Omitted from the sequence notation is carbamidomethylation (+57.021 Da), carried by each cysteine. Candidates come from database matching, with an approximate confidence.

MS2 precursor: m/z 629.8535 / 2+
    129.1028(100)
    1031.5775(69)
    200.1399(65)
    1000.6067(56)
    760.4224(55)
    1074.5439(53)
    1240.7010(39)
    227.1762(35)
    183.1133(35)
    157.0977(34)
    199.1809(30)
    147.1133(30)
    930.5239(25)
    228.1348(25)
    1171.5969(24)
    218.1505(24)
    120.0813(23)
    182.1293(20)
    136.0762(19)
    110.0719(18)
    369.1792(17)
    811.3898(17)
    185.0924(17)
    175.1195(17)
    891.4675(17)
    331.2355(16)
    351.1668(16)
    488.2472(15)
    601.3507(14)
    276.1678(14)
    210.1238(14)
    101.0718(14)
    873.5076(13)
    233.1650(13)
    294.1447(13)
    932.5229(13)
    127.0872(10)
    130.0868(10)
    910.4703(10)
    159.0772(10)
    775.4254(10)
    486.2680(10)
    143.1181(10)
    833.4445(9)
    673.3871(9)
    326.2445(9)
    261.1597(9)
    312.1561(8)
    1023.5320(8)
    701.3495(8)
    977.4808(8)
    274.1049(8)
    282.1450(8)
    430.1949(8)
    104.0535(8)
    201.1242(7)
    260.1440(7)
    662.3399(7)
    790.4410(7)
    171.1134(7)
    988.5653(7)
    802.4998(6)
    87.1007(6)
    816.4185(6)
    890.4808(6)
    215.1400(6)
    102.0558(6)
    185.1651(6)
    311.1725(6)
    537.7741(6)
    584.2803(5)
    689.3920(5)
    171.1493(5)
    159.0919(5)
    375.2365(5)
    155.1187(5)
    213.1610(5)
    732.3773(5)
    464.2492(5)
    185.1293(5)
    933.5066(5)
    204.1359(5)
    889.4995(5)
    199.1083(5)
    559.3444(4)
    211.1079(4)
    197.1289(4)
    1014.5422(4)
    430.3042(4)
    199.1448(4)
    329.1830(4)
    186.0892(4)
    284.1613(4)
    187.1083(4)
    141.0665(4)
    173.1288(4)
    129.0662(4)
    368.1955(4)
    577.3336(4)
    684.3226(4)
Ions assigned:
147.1133 y1
218.1505 y2
331.2355 y3
430.3042 y4
559.3444 y5
673.3871 y6
760.4224 y7
873.5076 y8
930.5239 y9
1031.5775 y10
228.1348 b2
329.1830 b3
129.1028 y1-H2O
130.0868 y1-NH3
201.1242 y2-NH3
1014.5422 y10-NH3
210.1238 b2-H2O
211.1079 b2-NH3
311.1725 b3-H2O
312.1561 b3-NH3
368.1955 b4-H2O
369.1792 b4-NH3
811.3898 b8-H2O
910.4703 b9-H2O
101.0718 a1
200.1399 a2
430.1949 internal SNEV
102.0558 immonium E
Top candidate: QVTGLSNEVIAK
Probability: 0.99
Runners-up: nothing close
Mods: none
Formula: C54H95N15O19
Calculated monoisotopic mass: 1257.6929 Da
Share of listed intensity explained: 40%
Cleavages seen: 10 of 11
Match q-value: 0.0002

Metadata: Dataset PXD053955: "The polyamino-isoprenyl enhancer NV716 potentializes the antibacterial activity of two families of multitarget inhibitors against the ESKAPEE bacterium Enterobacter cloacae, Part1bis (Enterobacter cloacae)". Derived from Enterobacter cloacae. Peptides were generated by digestion with trypsin. The spectra were recorded on Q Exactive Plus. Fragments with a clear isotope pattern were recalculated as singly charged ions.